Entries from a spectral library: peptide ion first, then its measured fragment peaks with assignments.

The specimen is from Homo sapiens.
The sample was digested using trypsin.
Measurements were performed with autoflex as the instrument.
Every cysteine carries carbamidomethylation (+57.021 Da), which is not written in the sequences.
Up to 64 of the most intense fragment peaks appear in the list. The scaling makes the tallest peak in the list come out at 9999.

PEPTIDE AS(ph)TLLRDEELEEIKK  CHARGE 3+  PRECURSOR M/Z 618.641
- 337.179:541
- 338.190:212
- 357.203:338
- 364.124:233
- 378.696:274
- 444.752:357 [y7++]
- 469.275:214
- 499.246:387 [b9-H3PO4++]
- 506.126:253
- 517.338:375 [y4]
- 551.627:274
- 555.256:265
- 556.294:248
- 556.637:244
- 556.797:372
- 562.645:261
- 566.304:214
- 571.635:2722
- 571.987:216
- 579.999:484
- 580.309:882
- 580.675:298
- 585.949:214
- 585.985:9999 [parent-H3PO4+++]
- 590.778:276
- 594.961:280 [y14+++]
- 598.798:420
- 636.829:248
- 645.332:377
- 646.371:1612 [y5]
- 647.363:235
- 647.387:372
- 684.823:244
- 684.841:351 [b12-H3PO4++]
- 692.380:383 [y11-H2O++]
- 693.877:265
- 696.367:345
- 701.374:1172 [y11++]
- 701.894:567
- 724.351:235
- 741.438:214 [y6-H2O]
- 755.019:244
- 756.381:255
- 757.921:454 [y12++]
- 758.421:1855
- 759.460:837 [y6]
- 761.468:302
- 786.943:259
- 791.836:223
- 793.402:295
- 799.451:597 [y13-H2O++]
- 808.447:1315 [y13++]
- 821.937:270
- 833.329:236
- 843.462:1262
- 848.453:248
- 856.952:6244
- 891.968:238
- 916.237:261
- 926.463:486
- 954.437:236
- 997.485:265 [b9-H3PO4]
- 1067.541:227
- 1110.557:298 [b10-H3PO4]
Estimated probability: 90%
Close rivals: AST(ph)LLRDEELEEIKK 5%

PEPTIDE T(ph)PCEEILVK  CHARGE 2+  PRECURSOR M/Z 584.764
- 230.090:126
- 233.093:123
- 241.080:134
- 250.119:168
- 266.044:121
- 315.134:125
- 318.070:107
- 341.127:288 [b3-H3PO4]
- 359.264:167 [y3]
- 372.167:128
- 373.163:122
- 373.178:111
- 387.134:115 [int(PCE)]
- 413.689:132
- 462.726:134
- 470.177:127
- 472.346:193 [y4]
- 476.741:110
- 481.756:128
- 493.252:213
- 494.260:3781 [y8++]
- 495.772:141
- 498.162:128
- 500.759:122
- 506.285:110
- 513.778:123
- 514.154:240
- 514.261:126
- 516.170:374 [int(PCEE)]
- 526.773:647
- 530.632:122
- 535.779:9999 [parent-H3PO4++]
- 535.842:109
- 536.393:119
- 575.759:211 [parent-H2O++]
- 587.240:117
- 599.208:570 [b5-H3PO4]
- 601.258:135
- 601.387:1250 [y5]
- 629.261:494
- 631.255:119
- 645.282:293
- 678.333:139
- 684.298:194
- 685.308:237
- 712.294:1980 [b6-H3PO4]
- 712.430:107
- 714.322:118
- 714.343:167
- 730.429:1676 [y6]
- 730.458:131
- 741.327:118
- 742.335:416 [int(PCEEIL)]
- 825.381:844 [b7-H3PO4]
- 826.397:242
- 827.378:123
- 890.461:2488 [y7]
- 900.455:213
- 907.413:119
- 908.442:197
- 923.347:115 [b7]
- 924.446:396 [b8-H3PO4]
- 985.493:293
- 987.510:3000 [y8]
Estimated probability: 99%